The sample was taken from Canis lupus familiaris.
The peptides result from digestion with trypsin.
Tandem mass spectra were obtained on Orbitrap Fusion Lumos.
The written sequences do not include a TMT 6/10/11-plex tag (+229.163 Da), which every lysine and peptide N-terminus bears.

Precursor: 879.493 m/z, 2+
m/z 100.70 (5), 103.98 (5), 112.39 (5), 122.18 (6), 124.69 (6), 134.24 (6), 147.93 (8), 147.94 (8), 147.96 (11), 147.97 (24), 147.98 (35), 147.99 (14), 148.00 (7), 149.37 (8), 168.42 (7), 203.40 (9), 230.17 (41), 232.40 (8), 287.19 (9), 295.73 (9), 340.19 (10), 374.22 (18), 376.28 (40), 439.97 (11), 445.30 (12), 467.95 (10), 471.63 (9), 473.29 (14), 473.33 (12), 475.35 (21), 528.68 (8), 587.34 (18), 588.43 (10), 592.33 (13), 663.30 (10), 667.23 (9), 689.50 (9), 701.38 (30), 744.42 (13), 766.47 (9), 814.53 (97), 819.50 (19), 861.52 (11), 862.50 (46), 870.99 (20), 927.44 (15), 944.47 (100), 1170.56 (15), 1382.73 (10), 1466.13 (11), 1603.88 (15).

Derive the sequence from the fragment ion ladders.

Since the precursor at m/z 879.493 has charge 2+, its neutral mass is 1756.971 Da.

Starting from water plus a proton (19.018), the y series reads from the C-terminus:
y1 376.28: +357.26 = K(+229.16)
y2 475.35: +99.07 = V
y3 588.43: +113.08 = L/I
y5 814.53: +226.10 = a gap consistent with E + P
What is left from the last y ion to MH+: 943.45 = residues left unassigned

The b ions, taken from the N-terminus, build up from a proton (1.007):
b1 287.19: +286.18 = G with the terminal +229.16
b2 374.22: +87.03 = S
b3 473.29: +99.07 = V
b4 587.34: +114.05 = N
b5 701.38: +114.04 = N
b? 944.47: +243.09 = a gap consistent with D + Q, or E + N, or G + W
b? 1170.56: +226.09 = a gap consistent with E + P
b? 1382.73: +212.17 = a gap consistent with L/I + V
Taking water and the last b ion from MH+ leaves 357.24 = K(+229.16)

These steps get as far as GSVNN{243.09}{226.09}LVK, leaving the gaps open. Each L may be isoleucine.

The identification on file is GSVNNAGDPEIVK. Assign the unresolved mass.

243.09 = AGD (calculated 243.086)
226.09 = PE (calculated 226.095)
Whole peptide: calculated 1756.973 Da, measured 1756.971.

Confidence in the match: 0.99
Fragment annotation: 230.17 tag ion, 287.19 b1, 340.19 int PEI, 374.22 b2, 376.28 y1, 445.30 a3, 473.29 b3, 475.35 y2, 587.34 b4, 588.43 y3, 701.38 b5, 814.53 y5, 870.99 prec-NH3^2, 927.44 b8-NH3, 944.47 b8, 1170.56 b10, 1382.73 b12